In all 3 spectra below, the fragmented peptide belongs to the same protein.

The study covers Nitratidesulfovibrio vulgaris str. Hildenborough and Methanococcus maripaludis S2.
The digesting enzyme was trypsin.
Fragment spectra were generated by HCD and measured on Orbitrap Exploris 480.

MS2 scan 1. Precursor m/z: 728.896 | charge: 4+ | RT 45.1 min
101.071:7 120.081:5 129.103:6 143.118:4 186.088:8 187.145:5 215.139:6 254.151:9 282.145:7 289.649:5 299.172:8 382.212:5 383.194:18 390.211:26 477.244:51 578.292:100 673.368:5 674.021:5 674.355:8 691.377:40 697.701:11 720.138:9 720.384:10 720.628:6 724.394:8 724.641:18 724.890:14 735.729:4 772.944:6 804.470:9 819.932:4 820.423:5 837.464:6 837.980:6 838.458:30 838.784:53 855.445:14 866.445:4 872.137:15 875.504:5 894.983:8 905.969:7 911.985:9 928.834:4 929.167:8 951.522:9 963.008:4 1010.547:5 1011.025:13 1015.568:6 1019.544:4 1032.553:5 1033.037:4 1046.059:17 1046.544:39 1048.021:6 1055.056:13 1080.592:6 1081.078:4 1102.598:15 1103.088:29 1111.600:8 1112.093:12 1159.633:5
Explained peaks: 390.211 = y4; 477.244 = y5; 578.292 = y6; 289.649 = y6^2; 691.377 = y7; 804.470 = y8; 875.504 = y9; 772.944 = y15^2; 837.464 = y16^2; 894.983 = y17^2; 951.522 = y18^2; 1015.568 = y19^2; 720.384 = y20^3; 838.458 = y23^3; 872.137 = y24^3; 928.834 = y26^3; 186.088 = b2; 299.172 = b3; 1019.544 = b18^2; 1055.056 = b19^2; 1111.600 = b20^2; 673.368 = y7-H2O; 674.355 = y7-NH3; 282.145 = b3-NH3; 382.212 = b4-H2O; 383.194 = b4-NH3; 1011.025 = b18-NH3^2; 1046.059 = b19-H2O^2; 1046.544 = b19-NH3^2; 1102.598 = b20-H2O^2; 1103.088 = b20-NH3^2; 1159.633 = b21-NH3^2; 101.071 = a1; 724.394 = precursor-H2O^4; 724.641 = precursor-NH3^4; 187.145 = IT-CO internal; 215.139 = IT internal; 724.890 = precursor-NH3^4 M+1; 929.167 = y26^3 M+1; 1112.093 = b20^2 M+1
Best match: QGITPEQEKLDELRDLTAALLTSGTGR (99%)

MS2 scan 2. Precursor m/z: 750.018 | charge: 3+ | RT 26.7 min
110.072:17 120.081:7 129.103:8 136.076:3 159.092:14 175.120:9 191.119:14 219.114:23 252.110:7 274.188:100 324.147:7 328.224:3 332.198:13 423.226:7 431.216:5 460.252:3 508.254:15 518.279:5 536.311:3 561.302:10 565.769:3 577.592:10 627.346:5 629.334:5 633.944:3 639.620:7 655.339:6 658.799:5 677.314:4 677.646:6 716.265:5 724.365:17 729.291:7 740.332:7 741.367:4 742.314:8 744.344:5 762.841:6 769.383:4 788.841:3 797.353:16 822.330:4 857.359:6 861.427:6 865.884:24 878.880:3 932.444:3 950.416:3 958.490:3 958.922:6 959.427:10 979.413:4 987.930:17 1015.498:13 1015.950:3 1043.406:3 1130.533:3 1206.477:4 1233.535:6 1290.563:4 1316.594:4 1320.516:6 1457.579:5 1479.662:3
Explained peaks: 175.120 = y1; 274.188 = y2; 460.252 = y4; 561.302 = y5; 724.365 = y6; 861.427 = y7; 431.216 = y7^2; 1015.498 = y9; 508.254 = y9^2; 1130.533 = y10; 565.769 = y10^2; 1316.594 = y12; 658.799 = y12^2; 1479.662 = y13; 740.332 = y13^2; 797.353 = y14^2; 865.884 = y15^2; 958.922 = y16^2; 639.620 = y16^3; 677.314 = y17^3; 219.114 = b2; 332.198 = b3; 518.279 = b4; 655.339 = b5; 769.383 = b6; 932.444 = b7; 1233.535 = b10; 1290.563 = b11; 762.841 = b13^2; 987.930 = b17^2; 788.841 = y14-NH3^2; 950.416 = y16-NH3^2; 979.413 = b17-NH3^2; 191.119 = a2; 627.346 = a5; 744.344 = precursor-NH3^3; 252.110 = HN internal; 324.147 = WH internal; 110.072 = immonium H; 120.081 = immonium F; 136.076 = immonium Y; 159.092 = immonium W; 677.646 = y17^3 M+1; 959.427 = y16^2 M+1
Best match: AFLWHNYGEDGPHYTADVR (99%)

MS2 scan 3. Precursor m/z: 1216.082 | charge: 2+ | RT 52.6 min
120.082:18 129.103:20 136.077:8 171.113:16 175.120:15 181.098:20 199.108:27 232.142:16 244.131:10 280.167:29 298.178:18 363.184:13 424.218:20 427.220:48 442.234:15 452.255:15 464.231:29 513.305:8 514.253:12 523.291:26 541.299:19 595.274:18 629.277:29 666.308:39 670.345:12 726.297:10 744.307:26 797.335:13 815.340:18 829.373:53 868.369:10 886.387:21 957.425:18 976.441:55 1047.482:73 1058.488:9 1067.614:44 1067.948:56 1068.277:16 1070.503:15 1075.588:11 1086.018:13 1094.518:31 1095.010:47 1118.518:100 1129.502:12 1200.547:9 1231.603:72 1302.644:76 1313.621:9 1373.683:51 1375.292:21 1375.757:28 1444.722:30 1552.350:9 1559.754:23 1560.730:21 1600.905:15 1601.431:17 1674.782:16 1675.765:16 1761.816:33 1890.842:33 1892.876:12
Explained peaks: 175.120 = y1; 232.142 = y2; 363.184 = y3; 464.231 = y4; 595.274 = y5; 666.308 = y6; 829.373 = y7; 976.441 = y8; 1047.482 = y9; 1118.518 = y10; 1231.603 = y11; 1302.644 = y12; 1373.683 = y13; 1444.722 = y14; 1559.754 = y15; 1674.782 = y16; 1761.816 = y17; 1890.842 = y18; 1094.518 = y21^2; 244.131 = b3; 442.234 = b5; 541.299 = b6; 670.345 = b7; 1129.502 = b12; 1200.547 = b13; 1313.621 = b14; 424.218 = b5-H2O; 523.291 = b6-H2O; 513.305 = a6; 171.113 = PT-CO internal; 181.098 = PT-H2O internal; 199.108 = PT internal; 280.167 = VPT-H2O internal; 298.178 = VPT internal; 427.220 = PTVE internal; 514.253 = PTVES internal; 120.082 = immonium F; 136.077 = immonium Y
Best match: SGVPTVESDDAAALAAFYAMTMGR (99%)

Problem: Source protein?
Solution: BioF2-like acetyltransferase domain-containing protein (DVU_2898, Q727F7, Nitratidesulfovibrio vulgaris).

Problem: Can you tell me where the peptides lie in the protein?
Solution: AFLWHNYGEDGPHYTADVR (128-146), SGVPTVESDDAAALAAFYAMTMGR (185-208), QGITPEQEKLDELRDLTAALLTSGTGR (209-235).

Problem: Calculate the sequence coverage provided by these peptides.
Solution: They cover 70 of 333 residues (21%).